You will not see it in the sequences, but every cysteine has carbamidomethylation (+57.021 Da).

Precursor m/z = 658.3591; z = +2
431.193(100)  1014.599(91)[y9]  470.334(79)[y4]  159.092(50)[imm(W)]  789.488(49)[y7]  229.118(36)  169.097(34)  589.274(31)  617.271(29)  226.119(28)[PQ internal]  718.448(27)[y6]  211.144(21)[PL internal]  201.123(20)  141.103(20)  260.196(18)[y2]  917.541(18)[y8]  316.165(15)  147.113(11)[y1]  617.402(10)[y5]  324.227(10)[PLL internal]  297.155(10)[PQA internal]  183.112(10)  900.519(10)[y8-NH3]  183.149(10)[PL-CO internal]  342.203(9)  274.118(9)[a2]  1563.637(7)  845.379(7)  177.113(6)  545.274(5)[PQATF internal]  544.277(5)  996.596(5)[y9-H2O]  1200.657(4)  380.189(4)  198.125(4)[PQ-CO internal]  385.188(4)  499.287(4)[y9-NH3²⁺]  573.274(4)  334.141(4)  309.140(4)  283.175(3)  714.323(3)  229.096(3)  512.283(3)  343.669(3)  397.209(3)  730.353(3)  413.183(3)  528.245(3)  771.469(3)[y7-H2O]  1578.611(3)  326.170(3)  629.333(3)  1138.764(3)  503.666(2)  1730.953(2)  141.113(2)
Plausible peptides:
#1 DWPQATFPLLK, 99%
Formula: C64H94N14O16 | Calculated mass: 1314.6972 Da | Cleavages seen: 8 of 10 | Precursor neutral mass: 1314.704 Da

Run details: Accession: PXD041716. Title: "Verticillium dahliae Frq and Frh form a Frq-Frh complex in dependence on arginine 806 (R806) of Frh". Taxonomy: Verticillium dahliae JR2. The sample: strain: JR2; material: mycelium; medium: simulated xylem medium; time: 2 days; extract: GFP pull-down eluate. The protein sample was treated with trypsin for digestion. Acquisition instrument: Q Exactive HF. Charge deconvolution was applied to those fragments whose charge was readable.